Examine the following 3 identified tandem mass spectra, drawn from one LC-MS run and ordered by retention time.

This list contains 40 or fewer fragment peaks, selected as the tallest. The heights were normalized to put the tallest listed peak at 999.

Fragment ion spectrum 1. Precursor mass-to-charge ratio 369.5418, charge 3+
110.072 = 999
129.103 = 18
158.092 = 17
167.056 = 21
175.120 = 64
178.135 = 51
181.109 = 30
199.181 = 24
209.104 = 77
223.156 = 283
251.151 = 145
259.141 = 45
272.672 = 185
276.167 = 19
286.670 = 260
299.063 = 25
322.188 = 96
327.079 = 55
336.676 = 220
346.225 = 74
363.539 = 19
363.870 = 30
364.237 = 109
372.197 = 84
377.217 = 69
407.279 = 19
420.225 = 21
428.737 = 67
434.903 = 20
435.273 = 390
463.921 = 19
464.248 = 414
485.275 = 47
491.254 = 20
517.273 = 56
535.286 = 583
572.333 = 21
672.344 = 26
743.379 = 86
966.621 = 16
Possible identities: {"HILAHASTTR": "firm, 99%"}
Explained intensity: 91% | Bond coverage: 9 of 9 | Observed mass: 1105.604 Da
What each peak is:
110.072 = 999 [immonium H]
129.103 = 18 [unassigned]
158.092 = 17 [y1-NH3+]
167.056 = 21 [unassigned]
175.120 = 64 [y1+]
178.135 = 51 [unassigned]
181.109 = 30 [int. AH-CO]
199.181 = 24 [unassigned]
209.104 = 77 [int. AH]
223.156 = 283 [a2+]
251.151 = 145 [b2+]
259.141 = 45 [y2-NH3+]
272.672 = 185 [unassigned]
276.167 = 19 [y2+]
286.670 = 260 [b5++]
299.063 = 25 [unassigned]
322.188 = 96 [b6++]
327.079 = 55 [unassigned]
336.676 = 220 [y6++]
346.225 = 74 [b3-H2O+]
363.539 = 19 [precursor-H2O+++]
363.870 = 30 [precursor-NH3+++]
364.237 = 109 [b3+]
372.197 = 84 [y7++]
377.217 = 69 [y3+]
407.279 = 19 [a4+]
420.225 = 21 [y8-NH3++]
428.737 = 67 [y8++]
434.903 = 20 [unassigned]
435.273 = 390 [b4+]
463.921 = 19 [unassigned]
464.248 = 414 [y4+]
485.275 = 47 [y9++]
491.254 = 20 [unassigned]
517.273 = 56 [y5-H2O+]
535.286 = 583 [y5+]
572.333 = 21 [b5+]
672.344 = 26 [y6+]
743.379 = 86 [y7+]
966.621 = 16 [unassigned]

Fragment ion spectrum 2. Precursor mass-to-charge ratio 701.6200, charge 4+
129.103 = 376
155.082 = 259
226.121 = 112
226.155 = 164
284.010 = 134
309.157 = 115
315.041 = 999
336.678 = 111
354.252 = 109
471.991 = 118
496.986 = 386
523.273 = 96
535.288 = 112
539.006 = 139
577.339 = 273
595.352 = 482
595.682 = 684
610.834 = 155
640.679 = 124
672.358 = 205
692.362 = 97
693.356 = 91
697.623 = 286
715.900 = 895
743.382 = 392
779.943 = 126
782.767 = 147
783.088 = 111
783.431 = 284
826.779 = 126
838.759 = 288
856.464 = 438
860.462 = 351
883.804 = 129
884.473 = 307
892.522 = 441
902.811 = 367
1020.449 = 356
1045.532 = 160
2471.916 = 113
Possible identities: {"PGATMTFQADPKKPIGGHILAHASTTR": "good, 90%"}
Explained intensity: 52% | Bond coverage: 12 of 26 | Observed mass: 2802.451 Da
What each peak is:
129.103 = 376 [unassigned]
155.082 = 259 [b2+]
226.121 = 112 [b3+]
226.155 = 164 [int. PK]
284.010 = 134 [unassigned]
309.157 = 115 [b4-H2O+]
315.041 = 999 [unassigned]
336.678 = 111 [y6++]
354.252 = 109 [int. PKK]
471.991 = 118 [unassigned]
496.986 = 386 [unassigned]
523.273 = 96 [unassigned]
535.288 = 112 [y5+]
539.006 = 139 [unassigned]
577.339 = 273 [unassigned]
595.352 = 482 [y17+++]
595.682 = 684 [y17+++ M+1]
610.834 = 155 [y12++]
640.679 = 124 [unassigned]
672.358 = 205 [unassigned]
692.362 = 97 [unassigned]
693.356 = 91 [unassigned]
697.623 = 286 [unassigned]
715.900 = 895 [y14++]
743.382 = 392 [y7+]
779.943 = 126 [y15++]
782.767 = 147 [y22+++]
783.088 = 111 [unassigned]
783.431 = 284 [unassigned]
826.779 = 126 [unassigned]
838.759 = 288 [unassigned]
856.464 = 438 [y8+]
860.462 = 351 [unassigned]
883.804 = 129 [y25+++]
884.473 = 307 [unassigned]
892.522 = 441 [y17++]
902.811 = 367 [y26+++]
1020.449 = 356 [b10+]
1045.532 = 160 [unassigned]
2471.916 = 113 [unassigned]

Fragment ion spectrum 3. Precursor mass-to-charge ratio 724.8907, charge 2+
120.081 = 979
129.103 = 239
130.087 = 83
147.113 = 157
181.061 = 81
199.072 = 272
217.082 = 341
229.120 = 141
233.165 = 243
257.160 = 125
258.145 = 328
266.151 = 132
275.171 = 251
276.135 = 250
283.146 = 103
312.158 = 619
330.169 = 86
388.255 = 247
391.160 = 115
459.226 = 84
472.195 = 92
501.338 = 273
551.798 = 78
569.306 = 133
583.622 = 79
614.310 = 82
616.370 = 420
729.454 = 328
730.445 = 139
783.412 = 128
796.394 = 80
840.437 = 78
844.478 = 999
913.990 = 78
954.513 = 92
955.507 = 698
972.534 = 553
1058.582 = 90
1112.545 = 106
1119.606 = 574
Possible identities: {"ESLFQDIDLLQK": "firm, 99%"}
Explained intensity: 84% | Bond coverage: 10 of 11 | Observed mass: 1447.767 Da
What each peak is:
120.081 = 979 [immonium F]
129.103 = 239 [y1-H2O+]
130.087 = 83 [y1-NH3+]
147.113 = 157 [y1+]
181.061 = 81 [unassigned]
199.072 = 272 [b2-H2O+]
217.082 = 341 [b2+]
229.120 = 141 [int. DI]
233.165 = 243 [unassigned]
257.160 = 125 [y2-H2O+]
258.145 = 328 [y2-NH3+]
266.151 = 132 [unassigned]
275.171 = 251 [y2+]
276.135 = 250 [int. FQ]
283.146 = 103 [unassigned]
312.158 = 619 [b3-H2O+]
330.169 = 86 [b3+]
388.255 = 247 [y3+]
391.160 = 115 [int. FQD]
459.226 = 84 [b4-H2O+]
472.195 = 92 [unassigned]
501.338 = 273 [y4+]
551.798 = 78 [y9-NH3++]
569.306 = 133 [unassigned]
583.622 = 79 [unassigned]
614.310 = 82 [unassigned]
616.370 = 420 [y5+]
729.454 = 328 [y6+]
730.445 = 139 [unassigned]
783.412 = 128 [unassigned]
796.394 = 80 [unassigned]
840.437 = 78 [unassigned]
844.478 = 999 [y7+]
913.990 = 78 [unassigned]
954.513 = 92 [y8-H2O+]
955.507 = 698 [y8-NH3+]
972.534 = 553 [y8+]
1058.582 = 90 [unassigned]
1112.545 = 106 [unassigned]
1119.606 = 574 [y9+]

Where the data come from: Sample species: Homo sapiens. For these spectra the fragmentation method was HCD.